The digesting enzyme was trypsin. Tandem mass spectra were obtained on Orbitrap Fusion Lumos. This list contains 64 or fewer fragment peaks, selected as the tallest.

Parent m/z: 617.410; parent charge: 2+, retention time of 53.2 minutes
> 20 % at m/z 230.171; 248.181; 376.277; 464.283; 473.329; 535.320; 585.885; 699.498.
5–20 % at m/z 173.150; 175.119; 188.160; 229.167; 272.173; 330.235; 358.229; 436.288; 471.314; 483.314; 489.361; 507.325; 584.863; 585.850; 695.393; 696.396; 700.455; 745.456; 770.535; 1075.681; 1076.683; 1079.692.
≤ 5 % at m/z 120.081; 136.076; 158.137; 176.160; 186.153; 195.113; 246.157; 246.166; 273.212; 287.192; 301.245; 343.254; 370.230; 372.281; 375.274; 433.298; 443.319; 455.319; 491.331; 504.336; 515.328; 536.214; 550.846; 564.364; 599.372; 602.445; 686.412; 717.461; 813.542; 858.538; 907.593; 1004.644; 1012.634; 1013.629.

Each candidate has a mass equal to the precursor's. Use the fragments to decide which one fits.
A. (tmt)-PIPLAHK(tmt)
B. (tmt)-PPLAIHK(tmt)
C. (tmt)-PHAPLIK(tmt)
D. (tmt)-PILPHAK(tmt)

C. Series b and y, matched ions: 3 for A, 3 for B, 10 for C and 3 for D.

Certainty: high, 99%
Marked peaks:
230.171 cleaved tag
376.277 y1+
436.288 a2+
464.283 b2+
489.361 y2+
507.325 a3+
535.320 b3+
602.445 y3+
699.498 y4+
717.461 a5+
745.456 b5+
770.535 y5+
858.538 b6+
907.593 y6+